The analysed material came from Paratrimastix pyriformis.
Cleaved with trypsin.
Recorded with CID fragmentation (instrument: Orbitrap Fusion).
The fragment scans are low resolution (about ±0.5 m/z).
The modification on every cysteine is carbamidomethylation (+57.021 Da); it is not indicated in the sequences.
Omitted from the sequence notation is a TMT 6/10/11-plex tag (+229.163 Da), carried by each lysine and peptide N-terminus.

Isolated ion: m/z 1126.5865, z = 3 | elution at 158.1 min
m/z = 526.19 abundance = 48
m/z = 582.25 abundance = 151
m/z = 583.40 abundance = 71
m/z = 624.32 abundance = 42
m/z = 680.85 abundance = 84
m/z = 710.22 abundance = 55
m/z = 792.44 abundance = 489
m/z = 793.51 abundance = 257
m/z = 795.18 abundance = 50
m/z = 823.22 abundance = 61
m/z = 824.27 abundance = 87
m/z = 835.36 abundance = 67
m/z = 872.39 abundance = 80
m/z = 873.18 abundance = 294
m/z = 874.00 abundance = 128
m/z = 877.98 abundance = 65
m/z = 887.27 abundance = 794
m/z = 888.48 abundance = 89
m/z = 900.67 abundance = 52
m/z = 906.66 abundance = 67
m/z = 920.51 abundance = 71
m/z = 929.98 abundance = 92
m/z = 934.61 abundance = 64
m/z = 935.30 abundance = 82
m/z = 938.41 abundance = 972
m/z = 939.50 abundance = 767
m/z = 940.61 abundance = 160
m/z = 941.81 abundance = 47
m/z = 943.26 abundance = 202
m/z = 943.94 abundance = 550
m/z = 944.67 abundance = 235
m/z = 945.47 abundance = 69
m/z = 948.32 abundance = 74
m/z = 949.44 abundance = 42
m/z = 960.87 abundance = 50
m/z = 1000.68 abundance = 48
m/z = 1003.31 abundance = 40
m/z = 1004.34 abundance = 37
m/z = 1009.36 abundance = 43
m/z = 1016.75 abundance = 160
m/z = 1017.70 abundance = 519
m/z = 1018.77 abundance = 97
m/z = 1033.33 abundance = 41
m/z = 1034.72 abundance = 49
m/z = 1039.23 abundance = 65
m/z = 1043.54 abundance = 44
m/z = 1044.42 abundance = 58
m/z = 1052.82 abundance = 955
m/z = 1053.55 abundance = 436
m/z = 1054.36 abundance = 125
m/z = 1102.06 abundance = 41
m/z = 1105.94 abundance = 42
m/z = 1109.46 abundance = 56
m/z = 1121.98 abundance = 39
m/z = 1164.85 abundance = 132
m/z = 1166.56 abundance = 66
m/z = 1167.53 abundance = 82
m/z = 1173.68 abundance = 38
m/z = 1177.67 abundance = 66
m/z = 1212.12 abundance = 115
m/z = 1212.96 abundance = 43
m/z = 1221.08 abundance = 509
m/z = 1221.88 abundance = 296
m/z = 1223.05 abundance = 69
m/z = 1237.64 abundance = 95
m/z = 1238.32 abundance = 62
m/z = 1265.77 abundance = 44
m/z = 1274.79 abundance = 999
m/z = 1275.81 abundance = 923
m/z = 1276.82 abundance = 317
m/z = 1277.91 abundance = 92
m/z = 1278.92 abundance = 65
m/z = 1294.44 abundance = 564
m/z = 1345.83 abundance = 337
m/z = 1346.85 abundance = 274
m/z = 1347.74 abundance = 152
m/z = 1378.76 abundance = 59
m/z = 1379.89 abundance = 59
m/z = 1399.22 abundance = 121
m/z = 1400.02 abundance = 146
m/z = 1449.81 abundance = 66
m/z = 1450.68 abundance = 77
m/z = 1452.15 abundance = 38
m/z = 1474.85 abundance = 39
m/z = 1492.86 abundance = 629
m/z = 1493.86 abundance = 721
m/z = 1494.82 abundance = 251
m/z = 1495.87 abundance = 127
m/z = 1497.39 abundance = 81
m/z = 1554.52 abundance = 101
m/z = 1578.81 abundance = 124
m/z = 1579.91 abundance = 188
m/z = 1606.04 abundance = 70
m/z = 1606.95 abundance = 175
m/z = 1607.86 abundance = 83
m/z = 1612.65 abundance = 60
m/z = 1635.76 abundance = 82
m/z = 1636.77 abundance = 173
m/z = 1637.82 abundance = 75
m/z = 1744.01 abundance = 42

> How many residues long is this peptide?
Residue count: 29.

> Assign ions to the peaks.
y5 582.25; y5 iso1 583.40; y7 792.44; y7 iso1 793.51; y16^2 872.39; b14-H2O^2 877.98; b14^2 887.27; y17^2 900.67; b6-H2O 920.51; b6 938.41; b15^2 943.94; y19^2 1000.68; b17-H2O^2 1043.54; b17^2 1052.82; y11 1177.67; y23^2 1221.08; b9 1265.77; y12 1274.79; y12 iso1 1275.81; y13 1345.83; y13 iso1 1346.85; b10 1378.76; b10 iso1 1379.89; b11 1449.81; y14-H2O 1474.85; y14 1492.86; y14 iso1 1493.86; b12 1578.81; y15 1606.04; b13 1635.76

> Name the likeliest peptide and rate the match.
DSFMLDPETLAEGHIFAPGSQIPLPVNPR
P(correct): 0.99